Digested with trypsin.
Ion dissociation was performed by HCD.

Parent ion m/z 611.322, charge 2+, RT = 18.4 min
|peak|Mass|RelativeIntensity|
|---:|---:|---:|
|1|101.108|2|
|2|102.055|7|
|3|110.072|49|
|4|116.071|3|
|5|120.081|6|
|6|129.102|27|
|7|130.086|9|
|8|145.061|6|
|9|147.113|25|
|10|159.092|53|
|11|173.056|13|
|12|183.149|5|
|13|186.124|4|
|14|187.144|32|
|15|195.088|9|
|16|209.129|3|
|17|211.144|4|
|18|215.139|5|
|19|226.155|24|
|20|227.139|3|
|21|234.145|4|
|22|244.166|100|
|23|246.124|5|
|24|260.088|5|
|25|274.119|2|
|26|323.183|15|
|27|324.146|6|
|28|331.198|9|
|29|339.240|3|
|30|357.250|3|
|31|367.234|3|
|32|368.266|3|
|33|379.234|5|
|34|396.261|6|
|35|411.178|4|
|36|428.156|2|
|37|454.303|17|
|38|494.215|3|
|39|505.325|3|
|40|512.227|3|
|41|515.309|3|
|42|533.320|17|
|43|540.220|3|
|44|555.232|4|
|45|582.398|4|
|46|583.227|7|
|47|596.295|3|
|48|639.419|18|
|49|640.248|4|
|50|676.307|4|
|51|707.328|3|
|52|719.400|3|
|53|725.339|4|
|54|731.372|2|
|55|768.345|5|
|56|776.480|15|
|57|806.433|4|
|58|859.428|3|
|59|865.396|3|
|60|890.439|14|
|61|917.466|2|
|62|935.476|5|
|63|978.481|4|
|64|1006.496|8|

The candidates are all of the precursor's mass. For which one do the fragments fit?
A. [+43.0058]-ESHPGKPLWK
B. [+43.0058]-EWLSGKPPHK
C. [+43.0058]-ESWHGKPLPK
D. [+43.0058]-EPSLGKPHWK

Choice C ([+43.0058]-ESWHGKPLPK). The matched b and y ions number 3 for A, 2 for B, 14 for C and 2 for D.

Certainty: 0.99
Peaks accounted for: Imm-K 101.108 | Imm-E 102.055 | Imm-H 110.072 | y1-H2O 129.102 | y1-NH3 130.086 | a1 145.061 | y1 147.113 | Imm-W 159.092 | b1 173.056 | internal PL-CO 183.149 | internal GK 186.124 | internal HG 195.088 | internal PL 211.144 | y2-H2O 226.155 | y2-NH3 227.139 | y2 244.166 | internal SW-CO 246.124 | b2 260.088 | internal SW 274.119 | internal HGK 323.183 | internal WH 324.146 | y3-H2O 339.240 | y3 357.250 | internal GKPL 396.261 | internal SWH 411.178 | b3-H2O 428.156 | y4 454.303 | a4 555.232 | y5 582.398 | b4 583.227 | y6 639.419 | b5 640.248 | b6 768.345 | y7 776.480 | b7 865.396 | b8 978.481
Likely co-fragmented peptide: TIFQERDPSK, 2+, precursor 610.82. Ions: b2 215.139 | y2 234.145 | y3 331.198 | y6 731.372 | y7 859.428 | b7 890.439 | y8 1006.496